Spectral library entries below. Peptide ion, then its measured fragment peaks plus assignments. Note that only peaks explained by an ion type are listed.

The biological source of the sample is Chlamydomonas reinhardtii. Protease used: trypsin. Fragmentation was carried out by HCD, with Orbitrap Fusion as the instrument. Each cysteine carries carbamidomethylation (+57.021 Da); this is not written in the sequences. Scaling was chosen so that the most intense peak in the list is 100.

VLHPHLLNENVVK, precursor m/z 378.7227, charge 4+
110.07 (53) = immonium H
129.10 (79) = y1-H2O
130.09 (92) = y1-NH3
147.11 (97) = y1
185.16 (55) = a2
213.16 (28) = b2
246.18 (100) = y2
345.25 (20) = y3
349.21 (25) = b6++
350.22 (77) = b3
442.27 (24) = y4-NH3
527.30 (19) = b9++
556.33 (18) = a5
575.33 (27) = int(PHLLN)
584.33 (77) = b5
697.41 (44) = b6
Reliability: 99%